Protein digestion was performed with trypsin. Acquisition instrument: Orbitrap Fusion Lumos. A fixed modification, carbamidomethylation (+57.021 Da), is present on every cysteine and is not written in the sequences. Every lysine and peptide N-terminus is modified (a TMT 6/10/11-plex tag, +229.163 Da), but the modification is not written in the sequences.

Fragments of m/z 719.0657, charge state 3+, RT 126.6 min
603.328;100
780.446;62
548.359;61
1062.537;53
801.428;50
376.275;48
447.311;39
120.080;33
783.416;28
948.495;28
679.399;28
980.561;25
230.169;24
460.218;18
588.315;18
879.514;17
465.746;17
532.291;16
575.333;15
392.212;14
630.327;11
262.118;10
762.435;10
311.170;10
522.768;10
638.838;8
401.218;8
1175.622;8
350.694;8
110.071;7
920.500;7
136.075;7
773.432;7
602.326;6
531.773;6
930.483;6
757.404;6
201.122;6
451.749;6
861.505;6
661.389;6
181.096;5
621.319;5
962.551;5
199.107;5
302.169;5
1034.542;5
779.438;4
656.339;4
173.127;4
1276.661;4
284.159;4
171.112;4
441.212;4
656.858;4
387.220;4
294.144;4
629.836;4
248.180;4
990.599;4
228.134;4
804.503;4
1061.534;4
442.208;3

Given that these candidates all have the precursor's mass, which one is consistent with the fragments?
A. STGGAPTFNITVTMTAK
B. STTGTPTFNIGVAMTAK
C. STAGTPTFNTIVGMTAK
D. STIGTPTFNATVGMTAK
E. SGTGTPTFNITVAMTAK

A. Matched b and y ions by option: 14 for A, 4 for B, 4 for C, 4 for D and 5 for E.

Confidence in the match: 0.99
Interpreted peaks: imm. F 120.080, internal-PT-CO 171.112, internal-TV-CO 173.127, internal-PT-H2O 181.096, internal-PT 199.107, internal-TV 201.122, internal-NI 228.134, tag ion 230.169, internal-FN 262.118, internal-TVT-H2O 284.159, internal-TVT 302.169, y1 376.275, y2 447.311, internal-PTFN 460.218, b4 532.291, y3 548.359, a5 575.333, b5 603.328, y4-H2O 661.389, y4 679.399, y5-H2O 762.435, a7 773.432, y5 780.446, b7-H2O 783.416, b7 801.428, y6-H2O 861.505, y6 879.514, a8 920.500, b8-H2O 930.483, b8 948.495, y7-H2O 962.551, y7 980.561, a9 1034.542, b9 1062.537, b10 1175.622, b11 1276.661